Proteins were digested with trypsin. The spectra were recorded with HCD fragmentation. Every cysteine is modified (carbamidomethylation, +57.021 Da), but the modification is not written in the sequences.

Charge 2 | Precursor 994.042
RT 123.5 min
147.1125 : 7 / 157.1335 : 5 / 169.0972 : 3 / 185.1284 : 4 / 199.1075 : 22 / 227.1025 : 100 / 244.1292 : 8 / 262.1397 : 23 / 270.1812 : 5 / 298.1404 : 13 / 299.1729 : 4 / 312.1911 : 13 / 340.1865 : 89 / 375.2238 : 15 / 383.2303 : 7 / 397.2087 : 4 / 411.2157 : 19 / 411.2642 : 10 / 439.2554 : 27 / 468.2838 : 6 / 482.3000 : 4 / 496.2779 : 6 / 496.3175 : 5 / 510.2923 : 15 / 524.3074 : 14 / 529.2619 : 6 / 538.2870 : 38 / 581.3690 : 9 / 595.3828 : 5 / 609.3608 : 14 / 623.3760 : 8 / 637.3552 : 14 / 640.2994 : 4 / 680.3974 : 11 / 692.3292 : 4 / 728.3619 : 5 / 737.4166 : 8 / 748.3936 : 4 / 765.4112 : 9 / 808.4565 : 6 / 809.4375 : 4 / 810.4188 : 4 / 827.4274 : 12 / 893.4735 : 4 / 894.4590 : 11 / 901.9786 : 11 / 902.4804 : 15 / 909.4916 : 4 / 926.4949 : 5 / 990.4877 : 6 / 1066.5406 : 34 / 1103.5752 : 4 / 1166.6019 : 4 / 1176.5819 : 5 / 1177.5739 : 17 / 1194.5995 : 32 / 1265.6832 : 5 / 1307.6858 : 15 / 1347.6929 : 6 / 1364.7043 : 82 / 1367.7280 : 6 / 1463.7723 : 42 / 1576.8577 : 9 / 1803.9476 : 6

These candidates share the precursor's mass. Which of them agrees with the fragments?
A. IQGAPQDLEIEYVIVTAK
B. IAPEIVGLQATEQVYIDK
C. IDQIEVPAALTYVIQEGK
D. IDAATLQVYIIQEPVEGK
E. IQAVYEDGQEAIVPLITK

B fits best. Matched b and y ions: 4 for A, 18 for B, 1 for C, 1 for D and 1 for E.

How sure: confident
Marked peaks:
ion	m/z
y1	147.1125
y2	262.1397
y3	375.2238
y4	538.2870
y5	637.3552
y6	765.4112
y7	894.4590
y9	1066.5406
y10	1194.5995
y11	1307.6858
y12	1364.7043
y13	1463.7723
y14	1576.8577
y16++	901.9786
b2	185.1284
b5	524.3074
b6	623.3760
b7	680.3974
y2-H2O	244.1292
y6-NH3	748.3936
y10-H2O	1176.5819
y10-NH3	1177.5739
y16-NH3++	893.4735
a2	157.1335
a6	595.3828
internal-AP	169.0972
internal-PE-CO	199.1075
internal-PE	227.1025
internal-IVG	270.1812
internal-APE	298.1404
internal-GLQ	299.1729
internal-PEI	340.1865
internal-PEIV	439.2554
internal-PEIVG	496.2779
internal-PEIVGL	609.3608
y16++ 13C	902.4804